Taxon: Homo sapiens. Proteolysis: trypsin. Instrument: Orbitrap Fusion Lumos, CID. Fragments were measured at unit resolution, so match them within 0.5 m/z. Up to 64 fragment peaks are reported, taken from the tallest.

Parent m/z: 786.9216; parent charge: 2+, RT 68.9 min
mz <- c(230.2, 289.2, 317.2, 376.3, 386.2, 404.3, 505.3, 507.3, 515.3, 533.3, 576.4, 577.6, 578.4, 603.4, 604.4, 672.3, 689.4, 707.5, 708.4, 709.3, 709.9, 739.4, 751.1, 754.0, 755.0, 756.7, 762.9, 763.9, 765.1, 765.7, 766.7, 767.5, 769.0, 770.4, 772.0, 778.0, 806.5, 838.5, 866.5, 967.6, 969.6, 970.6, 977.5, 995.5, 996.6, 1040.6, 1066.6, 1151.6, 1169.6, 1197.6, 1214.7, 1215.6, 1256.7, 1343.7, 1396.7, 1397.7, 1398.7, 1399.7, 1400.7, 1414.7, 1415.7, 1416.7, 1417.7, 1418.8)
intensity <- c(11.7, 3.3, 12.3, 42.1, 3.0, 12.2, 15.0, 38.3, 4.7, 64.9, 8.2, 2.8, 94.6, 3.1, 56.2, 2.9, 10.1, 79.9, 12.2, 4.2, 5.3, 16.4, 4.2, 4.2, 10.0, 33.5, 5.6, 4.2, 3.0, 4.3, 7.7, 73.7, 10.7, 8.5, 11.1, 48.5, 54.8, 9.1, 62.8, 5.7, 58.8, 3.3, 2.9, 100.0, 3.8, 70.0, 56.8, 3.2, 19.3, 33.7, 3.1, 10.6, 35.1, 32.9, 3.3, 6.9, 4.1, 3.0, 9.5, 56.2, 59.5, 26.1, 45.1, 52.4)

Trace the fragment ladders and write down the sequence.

At charge 2+, a precursor m/z of 786.9216 gives a neutral mass of 1571.829 Da.

y series read C-terminus first; origin at water plus a proton (19.018):
y2 507.3: +488.3 = a gap that may be K(+229.16) + M (this step gives no order)
y3 578.4: +71.1 = A
y4 707.5: +129.1 = E
y5 806.5: +99.0 = V
y6 969.6: +163.1 = Y
y7 1040.6: +71.0 = A
y8 1169.6: +129.0 = E
y9 1256.7: +87.1 = S
Between the last y ion and the whole peptide (MH+): 316.1 = S with the terminal +229.16

b ions in order from the N-terminus, measured from a proton (1.007):
b1 317.2: +316.2 = S with the terminal +229.16
b2 404.3: +87.1 = S
b3 533.3: +129.0 = E
b4 604.4: +71.1 = A
b5 767.5: +163.1 = Y
b6 866.5: +99.0 = V
b7 995.5: +129.0 = E
b8 1066.6: +71.1 = A
b9 1197.6: +131.0 = M
From the last b ion to the whole peptide (MH+ - H2O): 357.2 = K(+229.16)

Peptide match (tmt)-SSEAYVEAMK(tmt); calc. mass 1571.827 Da.

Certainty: secure
Explained peaks:
ion	m/z
a1	289.2
b1	317.2
y1 or a2	376.3
b2-H2O	386.2
b2	404.3
a3	505.3
y2	507.3
b3-H2O	515.3
b3	533.3
a4	576.4
y3	578.4
b4	604.4
y4-H2O	689.4
y4	707.5
y4 isotope	708.4
a5	739.4
b5	767.5
parent-H2O++	778.0
y5	806.5
a6	838.5
b6	866.5
a7	967.6
y6	969.6
y6 isotope	970.6
b7-H2O	977.5
b7	995.5
b7 isotope	996.6
y7	1040.6
b8	1066.6
y8-H2O	1151.6
y8	1169.6
b9	1197.6
y9	1256.7